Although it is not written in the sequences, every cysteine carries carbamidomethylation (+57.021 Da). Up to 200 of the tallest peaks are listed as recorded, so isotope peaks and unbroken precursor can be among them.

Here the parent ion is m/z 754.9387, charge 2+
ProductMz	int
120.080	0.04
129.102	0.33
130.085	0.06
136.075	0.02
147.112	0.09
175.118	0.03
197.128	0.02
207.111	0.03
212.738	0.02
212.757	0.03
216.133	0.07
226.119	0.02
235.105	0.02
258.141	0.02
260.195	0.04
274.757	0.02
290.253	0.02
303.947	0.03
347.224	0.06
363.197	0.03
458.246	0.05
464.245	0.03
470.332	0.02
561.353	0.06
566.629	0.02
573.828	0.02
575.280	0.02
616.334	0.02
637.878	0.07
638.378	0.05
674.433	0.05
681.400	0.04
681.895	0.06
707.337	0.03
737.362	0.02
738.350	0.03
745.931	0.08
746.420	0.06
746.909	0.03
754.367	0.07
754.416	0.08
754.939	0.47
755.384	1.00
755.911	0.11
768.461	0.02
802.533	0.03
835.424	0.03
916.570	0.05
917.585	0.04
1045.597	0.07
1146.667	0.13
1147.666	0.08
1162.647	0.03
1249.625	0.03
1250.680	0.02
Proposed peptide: FSKTENKITLSIK [99%]
Elemental formula: C68H117N17O21
Mass error: +1.2 ppm
Matched intensity: 44%
Bonds covered: 11 of 12
Source protein: Titin (Ttn, A2ASS6)
Location: 29401-29413
Taxon: Mus musculus
Fragment annotation:
120.08 → immonium F
129.10 → y1-H2O
130.09 → y1-NH3
147.11 → y1
207.11 → a2
216.13 → int SK
235.11 → b2
260.20 → y2
347.22 → y3
363.20 → b3
464.25 → b4
561.35 → y5
573.83 → y10(2+)
575.28 → b5-H2O
616.33 → b11-H2O(2+)
637.88 → y11(2+)
638.38 → y11(2+) M+1
674.43 → y6
681.40 → y12(2+)
681.90 → b12(2+)
707.34 → b6
745.93 → precursor-H2O(2+)
746.42 → precursor-NH3(2+)
802.53 → y7
835.42 → b7
916.57 → y8
1045.60 → y9
1146.67 → y10
1147.67 → y10 M+1
1162.65 → b10

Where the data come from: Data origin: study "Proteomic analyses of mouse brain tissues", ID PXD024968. Species of origin: Mus musculus. Cleaved with trypsin. The spectra come from Q Exactive HF, and fragmentation was by HCD.